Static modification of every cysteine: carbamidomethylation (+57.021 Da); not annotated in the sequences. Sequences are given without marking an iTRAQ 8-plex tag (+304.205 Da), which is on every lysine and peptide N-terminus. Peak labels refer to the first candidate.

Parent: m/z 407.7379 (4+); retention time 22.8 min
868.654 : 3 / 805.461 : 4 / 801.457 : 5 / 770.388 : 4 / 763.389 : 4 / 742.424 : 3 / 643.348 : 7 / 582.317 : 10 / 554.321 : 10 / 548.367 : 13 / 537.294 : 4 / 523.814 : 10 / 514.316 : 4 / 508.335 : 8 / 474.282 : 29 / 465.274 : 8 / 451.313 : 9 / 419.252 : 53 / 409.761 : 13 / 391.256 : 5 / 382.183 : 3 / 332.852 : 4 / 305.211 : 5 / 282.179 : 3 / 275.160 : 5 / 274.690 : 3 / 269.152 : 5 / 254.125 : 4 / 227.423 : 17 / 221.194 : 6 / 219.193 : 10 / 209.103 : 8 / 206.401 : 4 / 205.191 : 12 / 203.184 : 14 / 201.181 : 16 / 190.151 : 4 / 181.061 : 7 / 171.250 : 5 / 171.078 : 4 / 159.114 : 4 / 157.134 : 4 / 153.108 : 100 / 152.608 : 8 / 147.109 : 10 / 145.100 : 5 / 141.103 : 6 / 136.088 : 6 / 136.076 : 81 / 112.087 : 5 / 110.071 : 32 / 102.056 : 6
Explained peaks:
mz,ion
102.056,immonium E
112.087,immonium R-NH3
136.076,immonium Y
274.690,y2++
305.211,intact tag
391.256,a1
409.761,y4++
419.252,b1
451.313,y1
465.274,y5-H2O++
474.282,y5++
523.814,y6++
548.367,y2
554.321,a2
582.317,b2
Hits:
* NYVENRPK, firm
Elemental formula: C58[13C]14H118N20[15N]2O20; Monoisotopic mass: 1626.9303 Da; Share of listed intensity explained: 42%; Bonds covered: 6 of 7; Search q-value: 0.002; Measured neutral mass: 1626.922 Da; Residues whose order the peaks leave open: N5-R6

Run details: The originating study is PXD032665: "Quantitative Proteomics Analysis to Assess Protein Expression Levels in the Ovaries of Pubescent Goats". The sample was prepared from Capra hircus. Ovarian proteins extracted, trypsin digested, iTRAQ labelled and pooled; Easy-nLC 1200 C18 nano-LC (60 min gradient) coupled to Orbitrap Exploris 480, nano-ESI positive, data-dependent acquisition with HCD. The enzyme used for digestion was trypsin.